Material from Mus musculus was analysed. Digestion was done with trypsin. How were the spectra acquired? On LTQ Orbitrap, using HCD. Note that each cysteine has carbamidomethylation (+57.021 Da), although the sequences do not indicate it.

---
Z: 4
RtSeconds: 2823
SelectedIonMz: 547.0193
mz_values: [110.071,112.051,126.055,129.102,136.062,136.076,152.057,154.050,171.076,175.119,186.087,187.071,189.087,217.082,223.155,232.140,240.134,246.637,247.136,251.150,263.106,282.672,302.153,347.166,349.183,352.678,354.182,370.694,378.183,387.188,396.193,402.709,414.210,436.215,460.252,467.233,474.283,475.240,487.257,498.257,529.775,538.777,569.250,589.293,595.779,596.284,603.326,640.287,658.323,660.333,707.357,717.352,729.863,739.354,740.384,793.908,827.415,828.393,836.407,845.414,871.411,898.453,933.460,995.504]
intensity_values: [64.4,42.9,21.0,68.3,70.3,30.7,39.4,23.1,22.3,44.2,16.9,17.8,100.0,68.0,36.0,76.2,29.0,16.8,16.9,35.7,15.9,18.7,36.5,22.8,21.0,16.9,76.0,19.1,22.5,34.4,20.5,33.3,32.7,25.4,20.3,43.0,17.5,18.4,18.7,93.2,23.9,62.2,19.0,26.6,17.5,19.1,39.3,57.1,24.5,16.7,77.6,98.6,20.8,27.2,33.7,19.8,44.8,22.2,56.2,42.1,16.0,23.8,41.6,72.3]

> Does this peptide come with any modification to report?
No, nothing to report.

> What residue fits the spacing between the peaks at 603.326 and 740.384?
Gap of 137.058 observed, consistent with residue mass 137.059 for histidine (H).

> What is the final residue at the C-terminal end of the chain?
R = arginine.

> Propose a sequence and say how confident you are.
HISHQTSVNADPASHEIWR - 99%

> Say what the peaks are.
175.119 -> y1 | 474.283 -> y3 | 603.326 -> y4 | 740.384 -> y5 | 370.694 -> y5²⁺ | 827.415 -> y6 | 414.210 -> y6²⁺ | 898.453 -> y7 | 995.504 -> y8 | 498.257 -> y8²⁺ | 251.150 -> b2 | 475.240 -> b4 | 302.153 -> b5²⁺ | 352.678 -> b6²⁺ | 396.193 -> b7²⁺ | 595.779 -> b11²⁺ | 387.188 -> b7-H2O²⁺ | 223.155 -> a2 | 110.071 -> H immonium | 596.284 -> b11²⁺+i
Probably co-isolated: SEADAEKNLEEKQGAEIDGR (4+), giving 217.082 -> b2 | 232.140 -> y2 | 347.166 -> y3 | 460.252 -> y4 | 589.293 -> y5 | 660.333 -> y6 | 717.352 -> y7 | 845.414 -> y8